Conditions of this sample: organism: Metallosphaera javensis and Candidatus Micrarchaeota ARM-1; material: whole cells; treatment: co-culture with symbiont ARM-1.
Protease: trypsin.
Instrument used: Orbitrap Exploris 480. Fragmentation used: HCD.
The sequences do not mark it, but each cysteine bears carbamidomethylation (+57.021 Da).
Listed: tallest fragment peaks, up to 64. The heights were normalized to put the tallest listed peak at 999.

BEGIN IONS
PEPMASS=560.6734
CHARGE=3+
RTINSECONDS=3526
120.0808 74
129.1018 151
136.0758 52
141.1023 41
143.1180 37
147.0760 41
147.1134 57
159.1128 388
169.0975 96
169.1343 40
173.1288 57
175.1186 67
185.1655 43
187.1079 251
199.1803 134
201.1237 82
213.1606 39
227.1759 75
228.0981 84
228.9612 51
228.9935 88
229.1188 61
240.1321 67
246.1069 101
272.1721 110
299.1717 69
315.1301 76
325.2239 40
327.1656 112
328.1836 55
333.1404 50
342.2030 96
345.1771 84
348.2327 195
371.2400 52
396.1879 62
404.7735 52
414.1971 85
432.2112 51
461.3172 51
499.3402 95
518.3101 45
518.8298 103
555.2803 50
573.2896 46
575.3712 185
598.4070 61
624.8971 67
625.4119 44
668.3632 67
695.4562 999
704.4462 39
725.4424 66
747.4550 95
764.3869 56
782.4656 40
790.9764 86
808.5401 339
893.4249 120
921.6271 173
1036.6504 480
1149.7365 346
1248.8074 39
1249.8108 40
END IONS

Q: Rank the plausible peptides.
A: VSSGTVIDILPVKVPR
Match probability: 99%

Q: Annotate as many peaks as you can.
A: 175.1186 (y1) | 272.1721 (y2) | 371.2400 (y3) | 499.3402 (y4) | 598.4070 (y5) | 695.4562 (y6) | 348.2327 (y6++) | 808.5401 (y7) | 404.7735 (y7++) | 921.6271 (y8) | 461.3172 (y8++) | 1036.6504 (y9) | 518.8298 (y9++) | 1149.7365 (y10) | 575.3712 (y10++) | 1248.8074 (y11) | 747.4550 (y14++) | 790.9764 (y15++) | 187.1079 (b2) | 432.2112 (b5) | 782.4656 (y15-NH3++) | 169.0975 (b2-H2O) | 414.1971 (b5-H2O) | 159.1128 (a2) | 173.1288 (internal TV-CO) | 185.1655 (internal VI-CO) | 199.1803 (internal IL-CO) | 201.1237 (internal TV) | 213.1606 (internal VI) | 227.1759 (internal IL) | 228.0981 (internal SGT-H2O) | 229.1188 (internal ID) | 246.1069 (internal SGT) | 325.2239 (internal PVK) | 333.1404 (internal SSGT) | 342.2030 (internal IDI) | 345.1771 (internal SGTV) | 1249.8108 (y11 13C)

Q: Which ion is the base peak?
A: The peak at m/z 695.4562 is the ion y6, which here means the last 6 residues (PVKVPR), charge 1+.

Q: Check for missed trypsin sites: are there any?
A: After K13; 1 in total.

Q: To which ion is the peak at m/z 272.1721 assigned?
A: m/z 272.1721 is y2: the last 2 residues (PR), charge 1+.

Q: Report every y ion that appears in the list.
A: y1, y2, y3, y4, y5, y6, y7, y8, y9, y10, y11, y14 and y15.